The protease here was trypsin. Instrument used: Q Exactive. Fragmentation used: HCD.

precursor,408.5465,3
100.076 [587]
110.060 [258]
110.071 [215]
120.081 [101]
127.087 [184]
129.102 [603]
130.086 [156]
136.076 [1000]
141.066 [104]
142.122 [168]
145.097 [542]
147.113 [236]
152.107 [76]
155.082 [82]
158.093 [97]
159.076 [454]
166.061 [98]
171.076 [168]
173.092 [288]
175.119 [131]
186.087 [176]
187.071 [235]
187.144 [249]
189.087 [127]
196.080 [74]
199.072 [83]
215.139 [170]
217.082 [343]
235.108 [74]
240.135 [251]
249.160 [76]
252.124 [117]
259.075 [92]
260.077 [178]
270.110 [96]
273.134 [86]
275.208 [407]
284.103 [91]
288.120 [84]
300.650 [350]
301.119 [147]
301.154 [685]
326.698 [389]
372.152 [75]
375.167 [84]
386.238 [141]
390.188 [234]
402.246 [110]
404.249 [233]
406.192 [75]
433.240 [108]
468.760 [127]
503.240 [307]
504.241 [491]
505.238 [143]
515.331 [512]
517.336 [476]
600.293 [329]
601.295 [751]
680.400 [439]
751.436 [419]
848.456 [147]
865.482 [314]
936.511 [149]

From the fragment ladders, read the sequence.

The precursor sits at m/z 408.5465 with charge 3+, so the neutral mass is 1222.618 Da.

From the C-terminus, the y series, with water plus one proton (19.018) as its origin:
y1 147.113: +128.095 = K
y2 275.208: +128.095 = K
y3 404.249: +129.041 = E
y4 517.336: +113.087 = L/I
y5 680.400: +163.064 = Y
y6 751.436: +71.036 = A
y7 865.482: +114.046 = N
y8 936.511: +71.029 = A
Remainder from the last y ion to MH+: 287.11 = a mass that would fit T + W

Stepping through the b ions from the N-terminus, beginning from a proton (1.007):
b2 173.092: +172.085 = a mass that would fit A + T
b3 288.120: +115.028 = D

Sequence with mass gaps: <172.085>DANAYLEKK. Mass does not tell L from I, so L stands for either.

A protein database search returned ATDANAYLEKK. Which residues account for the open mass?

172.085 Da is AT, whose residues add up to 172.085.
Peptide mass: 1222.619 Da (calculated).

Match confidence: confident, 99%
What each peak is: 129.102 y1-18, 130.086 y1-17, 136.076 immonium Y, 145.097 a2, 147.113 y1, 155.082 b2-18, 173.092 b2, 270.110 b3-18, 275.208 y2, 288.120 b3, 372.152 internal DANA, 386.238 y3-18, 404.249 y3, 433.240 y7^2, 468.760 y8^2, 517.336 y4, 680.400 y5, 751.436 y6, 848.456 y7-17, 865.482 y7, 936.511 y8